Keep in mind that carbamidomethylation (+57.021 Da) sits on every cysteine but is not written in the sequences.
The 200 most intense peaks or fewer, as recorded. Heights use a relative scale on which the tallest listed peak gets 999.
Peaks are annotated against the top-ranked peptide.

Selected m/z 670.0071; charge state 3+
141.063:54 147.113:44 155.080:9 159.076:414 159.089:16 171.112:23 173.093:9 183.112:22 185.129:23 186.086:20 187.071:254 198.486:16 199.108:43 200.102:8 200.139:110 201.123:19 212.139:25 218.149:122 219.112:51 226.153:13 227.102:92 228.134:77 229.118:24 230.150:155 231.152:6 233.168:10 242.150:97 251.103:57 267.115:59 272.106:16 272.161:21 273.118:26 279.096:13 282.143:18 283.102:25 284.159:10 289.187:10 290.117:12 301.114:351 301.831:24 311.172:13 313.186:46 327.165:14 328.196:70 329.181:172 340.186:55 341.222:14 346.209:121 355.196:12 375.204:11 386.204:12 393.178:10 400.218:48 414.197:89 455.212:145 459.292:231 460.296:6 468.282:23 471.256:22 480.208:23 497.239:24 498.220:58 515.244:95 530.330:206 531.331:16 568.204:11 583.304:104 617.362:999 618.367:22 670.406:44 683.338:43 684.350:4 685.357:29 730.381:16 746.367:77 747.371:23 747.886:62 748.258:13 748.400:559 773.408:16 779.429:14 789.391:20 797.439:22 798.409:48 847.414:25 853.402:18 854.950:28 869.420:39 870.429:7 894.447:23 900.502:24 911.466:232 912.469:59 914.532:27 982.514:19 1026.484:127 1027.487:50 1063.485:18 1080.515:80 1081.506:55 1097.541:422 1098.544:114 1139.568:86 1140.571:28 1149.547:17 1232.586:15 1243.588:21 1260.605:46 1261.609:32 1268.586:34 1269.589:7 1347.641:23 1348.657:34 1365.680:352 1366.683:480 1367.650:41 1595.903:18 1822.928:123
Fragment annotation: 617.36 [y6], 748.40 [y7], 1366.68 [y12 M+1], 1097.54 [b10], 159.08 [a2], 1365.68 [y12], 301.11 [b3], 187.07 [b2], 911.47 [y8], 459.29 [y4], 530.33 [y5], 329.18 [y3-17], 230.15 [y4^2], 455.21 [PELD internal], 1026.48 [y9], 218.15 [y2], 346.21 [y3], 1098.54 [b10 M+1], 200.14 [y2-18], 242.15 [LQ internal], 515.24 [b5], 227.10 [PE internal], 414.20 [b4], 1139.57 [y10], 1080.52 [b10-17], 228.13 [NL internal], 328.20 [y3-18], 912.47 [y8 M+1], 498.22 [b5-17], 251.10 [DY-28 internal], 340.19 [PEL internal], 1027.49 [y9 M+1], 400.22 [ANLT internal], 313.19 [ALQ internal], 1260.61 [b11], 147.11 [y1], 683.34 [y12^2], 199.11 [PE-28 internal], 1348.66 [y12-17], 1261.61 [b11 M+1], 1140.57 [y10 M+1], 273.12 [a3], 283.10 [b3-18], 497.24 [b5-18], 229.12 [LD internal], 894.45 [y8-17], 185.13 [AL internal], 1347.64 [y12-18], 468.28 [KPEL internal], 618.37 [y6 M+1], 1243.59 [b11-17], 272.16 [SAL internal], 186.09 [AN internal], 789.39 [y14-17^2], 982.51 [b9], 201.12 [y2-17], 531.33 [y5 M+1], 272.11 [MSA-18 internal], 730.38 [y7-18], 279.10 [DY internal], 226.15 [KP internal], 386.20 [a4], 355.20 [KPE internal], 290.12 [MSA internal], 200.10 [QA internal], 460.30 [y4 M+1]
Proposed sequence: DANLTKPELDYMSALQAK [99%]
Mods: none; Elemental formula: C87H142N22O30S; Theoretical neutral mass: 2006.9983 Da; Explained intensity: 84%; Protein's organism: Sordaria macrospora; Observed mass: 2006.999 Da

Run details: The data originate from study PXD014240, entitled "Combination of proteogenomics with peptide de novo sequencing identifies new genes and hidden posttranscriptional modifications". The origin of the sample is Sordaria macrospora. Sample conditions: strain: R19027 (wild type); genotype: wild type; genome: PRJNA391581; material: mycelium; time: 7 days; medium: BMM liquid medium; method: trypsin digestion, pH 8. Enzyme: trypsin.